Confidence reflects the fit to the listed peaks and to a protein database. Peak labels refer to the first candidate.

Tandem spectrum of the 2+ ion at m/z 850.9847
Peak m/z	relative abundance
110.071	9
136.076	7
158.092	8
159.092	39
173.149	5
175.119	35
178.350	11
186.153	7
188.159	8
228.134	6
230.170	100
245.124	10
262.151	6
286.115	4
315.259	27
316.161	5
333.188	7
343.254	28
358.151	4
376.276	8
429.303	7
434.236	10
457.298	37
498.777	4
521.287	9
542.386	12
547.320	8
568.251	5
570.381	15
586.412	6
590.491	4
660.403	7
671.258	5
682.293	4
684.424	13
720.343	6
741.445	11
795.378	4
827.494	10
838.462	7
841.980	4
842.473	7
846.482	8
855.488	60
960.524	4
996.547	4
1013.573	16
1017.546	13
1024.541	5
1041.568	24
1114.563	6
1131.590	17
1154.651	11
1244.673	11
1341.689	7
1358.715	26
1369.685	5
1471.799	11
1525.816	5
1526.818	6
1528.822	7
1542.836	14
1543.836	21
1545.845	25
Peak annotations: y1 at 175.119; y2 at 262.151; y3 at 333.188; y4 at 434.236; y5 at 547.320; y6 at 660.403; y7 at 846.482; y8 at 960.524; y9 at 1017.546; y10 at 1131.590; y11 at 1244.673; y12 at 1358.715; b1 at 343.254; b2 at 457.298; b3 at 570.381; b4 at 684.424; b5 at 741.445; b6 at 855.488; b7 at 1041.568; b8 at 1154.651; y1-NH3 at 158.092; y2-NH3 at 245.124; y3-NH3 at 316.161; y10-NH3 at 1114.563; y12-NH3 at 1341.689; b6-NH3 at 838.462; b7-NH3 at 1024.541; a1 at 315.259; a2 at 429.303; a3 at 542.386; a6 at 827.494; a7 at 1013.573; prec-H2O 2+ at 841.980; prec-NH3 2+ at 842.473; int(NL) at 228.134; int(NGN) at 286.115; int(GNW) at 358.151; immonium W at 159.092; whole tag at 230.170
Peptide: [+229.1629]-LNLNGNWLLTASR (99%)
PTMs: a TMT 6/10/11-plex tag on the N-terminus | Molecular formula: C73[13C]4H126N21[15N]O21 | Precursor error: -1.4 ppm | Backbone bonds with an ion: 12 of 12 | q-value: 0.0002 | Observed mass: 1699.955 Da

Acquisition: Species in the dataset: Homo sapiens and Mus musculus. Experimental condition: material: patient-derived xenograft tumor; clinical group: ER-positive breast cancer; fraction: 05. Enzyme: trypsin. Spectra were acquired by HCD fragmentation; the instrument was LTQ Orbitrap.